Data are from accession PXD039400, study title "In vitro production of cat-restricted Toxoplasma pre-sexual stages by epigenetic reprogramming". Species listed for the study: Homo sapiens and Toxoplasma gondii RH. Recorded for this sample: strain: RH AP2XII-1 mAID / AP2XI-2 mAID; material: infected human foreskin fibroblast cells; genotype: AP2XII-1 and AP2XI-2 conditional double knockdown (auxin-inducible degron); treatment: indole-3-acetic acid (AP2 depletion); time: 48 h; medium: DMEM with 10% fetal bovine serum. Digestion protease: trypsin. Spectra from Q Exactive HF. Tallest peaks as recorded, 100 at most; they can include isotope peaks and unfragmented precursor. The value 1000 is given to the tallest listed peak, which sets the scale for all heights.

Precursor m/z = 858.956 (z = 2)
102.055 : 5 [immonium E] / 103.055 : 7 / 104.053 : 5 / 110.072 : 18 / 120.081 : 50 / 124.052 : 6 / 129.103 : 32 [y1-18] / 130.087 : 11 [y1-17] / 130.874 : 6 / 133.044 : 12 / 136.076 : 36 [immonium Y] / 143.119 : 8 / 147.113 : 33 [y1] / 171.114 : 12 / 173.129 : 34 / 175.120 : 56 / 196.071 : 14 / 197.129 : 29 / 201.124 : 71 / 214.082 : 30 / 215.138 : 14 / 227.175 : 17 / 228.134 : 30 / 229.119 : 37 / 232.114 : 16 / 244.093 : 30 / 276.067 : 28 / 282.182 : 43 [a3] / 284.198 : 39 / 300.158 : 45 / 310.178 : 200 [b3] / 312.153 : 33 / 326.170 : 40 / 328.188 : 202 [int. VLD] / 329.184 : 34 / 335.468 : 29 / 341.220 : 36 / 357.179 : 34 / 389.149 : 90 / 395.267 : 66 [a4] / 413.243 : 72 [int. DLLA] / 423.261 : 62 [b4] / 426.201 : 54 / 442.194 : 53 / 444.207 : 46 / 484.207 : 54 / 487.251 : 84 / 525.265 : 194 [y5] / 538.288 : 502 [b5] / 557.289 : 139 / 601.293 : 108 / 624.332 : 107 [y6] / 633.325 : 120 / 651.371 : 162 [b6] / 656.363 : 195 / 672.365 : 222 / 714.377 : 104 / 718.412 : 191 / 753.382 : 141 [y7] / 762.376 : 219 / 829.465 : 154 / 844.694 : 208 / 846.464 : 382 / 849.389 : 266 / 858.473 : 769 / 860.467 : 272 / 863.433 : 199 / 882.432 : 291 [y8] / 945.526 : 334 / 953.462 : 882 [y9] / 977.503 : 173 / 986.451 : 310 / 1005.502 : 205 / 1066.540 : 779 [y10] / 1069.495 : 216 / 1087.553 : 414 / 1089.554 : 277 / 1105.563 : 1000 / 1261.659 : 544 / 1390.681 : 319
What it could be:
1. (-17.03)-QVVLDLLAEEVGSAYK, probability 0.99
Modified residues: cyclisation to pyroglutamate on the N-terminus | Formula: C78H125N17O26 | Share of listed intensity explained: 31% | Bonds covered: 10 of 15 | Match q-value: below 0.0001 | Protein: THUMP domain-containing protein (BN1205_021690, A0A0F7V4I0) | Taxon: Toxoplasma gondii